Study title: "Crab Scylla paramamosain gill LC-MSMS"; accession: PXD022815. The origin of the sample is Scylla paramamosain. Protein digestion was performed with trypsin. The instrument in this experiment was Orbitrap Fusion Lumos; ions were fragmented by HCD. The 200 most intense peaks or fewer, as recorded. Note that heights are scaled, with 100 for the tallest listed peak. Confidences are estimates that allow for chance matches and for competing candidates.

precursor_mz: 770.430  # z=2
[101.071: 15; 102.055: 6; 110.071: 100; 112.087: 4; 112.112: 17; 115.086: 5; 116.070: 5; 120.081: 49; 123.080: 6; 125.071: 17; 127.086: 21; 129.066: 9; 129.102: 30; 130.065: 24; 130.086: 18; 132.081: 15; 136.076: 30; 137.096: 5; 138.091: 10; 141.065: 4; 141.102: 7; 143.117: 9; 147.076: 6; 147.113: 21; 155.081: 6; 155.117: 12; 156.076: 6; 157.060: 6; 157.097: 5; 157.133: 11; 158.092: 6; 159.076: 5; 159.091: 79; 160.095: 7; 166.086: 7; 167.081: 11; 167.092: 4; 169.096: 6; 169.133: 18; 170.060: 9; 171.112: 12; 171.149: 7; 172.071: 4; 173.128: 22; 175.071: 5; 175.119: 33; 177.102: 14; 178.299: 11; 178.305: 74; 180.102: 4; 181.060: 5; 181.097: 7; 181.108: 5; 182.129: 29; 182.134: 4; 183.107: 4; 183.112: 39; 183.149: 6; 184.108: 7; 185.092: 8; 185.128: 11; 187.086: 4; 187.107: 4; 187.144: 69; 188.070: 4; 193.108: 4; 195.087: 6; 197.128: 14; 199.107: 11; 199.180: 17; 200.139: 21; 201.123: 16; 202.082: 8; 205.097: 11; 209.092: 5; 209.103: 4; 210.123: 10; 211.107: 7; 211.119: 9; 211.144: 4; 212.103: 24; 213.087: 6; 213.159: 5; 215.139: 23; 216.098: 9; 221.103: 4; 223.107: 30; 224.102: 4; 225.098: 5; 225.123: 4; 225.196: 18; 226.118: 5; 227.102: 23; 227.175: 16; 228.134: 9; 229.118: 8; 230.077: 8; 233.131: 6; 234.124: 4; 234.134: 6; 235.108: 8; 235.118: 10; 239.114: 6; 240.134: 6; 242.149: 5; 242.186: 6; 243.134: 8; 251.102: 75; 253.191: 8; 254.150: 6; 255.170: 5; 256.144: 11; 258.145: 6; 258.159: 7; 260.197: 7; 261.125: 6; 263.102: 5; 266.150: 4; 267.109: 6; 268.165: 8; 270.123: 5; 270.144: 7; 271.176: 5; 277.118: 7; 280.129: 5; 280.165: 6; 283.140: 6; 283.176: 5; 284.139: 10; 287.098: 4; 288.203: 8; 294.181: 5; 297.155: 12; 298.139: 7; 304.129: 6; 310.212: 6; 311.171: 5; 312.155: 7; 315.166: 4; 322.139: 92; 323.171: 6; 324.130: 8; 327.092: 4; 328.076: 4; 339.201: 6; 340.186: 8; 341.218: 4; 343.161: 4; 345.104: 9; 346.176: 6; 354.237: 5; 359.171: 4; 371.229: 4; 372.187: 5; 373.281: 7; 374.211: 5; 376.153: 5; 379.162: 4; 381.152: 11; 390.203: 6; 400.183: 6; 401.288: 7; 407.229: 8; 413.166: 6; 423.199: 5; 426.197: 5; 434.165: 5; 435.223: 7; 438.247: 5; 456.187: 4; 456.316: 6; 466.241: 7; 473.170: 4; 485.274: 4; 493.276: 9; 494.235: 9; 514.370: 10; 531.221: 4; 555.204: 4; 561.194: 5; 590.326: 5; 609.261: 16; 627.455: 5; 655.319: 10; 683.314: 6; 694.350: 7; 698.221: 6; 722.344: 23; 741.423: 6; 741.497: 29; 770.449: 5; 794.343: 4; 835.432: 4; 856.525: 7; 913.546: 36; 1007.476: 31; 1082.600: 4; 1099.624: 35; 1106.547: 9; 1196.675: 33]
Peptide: TLEPWGDNLLLLR
Estimated confidence: 0.99
Modifications: none; Share of listed intensity explained: 20%; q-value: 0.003; Precursor neutral mass: 1538.845 Da
Fragment ions: 102.055 = imm E, 112.087 = imm R-NH3, 158.092 = y(1)-NH3+, 159.091 = imm W, 160.095 = imm W M+1, 175.119 = y(1)+, 187.144 = a(2)+, 197.128 = b(2)-H2O+, 215.139 = b(2)+, 271.176 = y(2)-NH3+, 287.098 = int GDN, 288.203 = y(2)+, 340.186 = int LEP, 341.218 = int NLL, 343.161 = int DNL, 400.183 = int GDNL, 401.288 = y(3)+, 456.187 = int PWGD, 514.370 = y(4)+, 590.326 = y(10)-NH3++, 627.455 = y(5)+, 683.314 = int PWGDNL, 741.497 = y(6)+, 856.525 = y(7)+, 913.546 = y(8)+, 1082.600 = y(9)-NH3+, 1099.624 = y(9)+, 1196.675 = y(10)+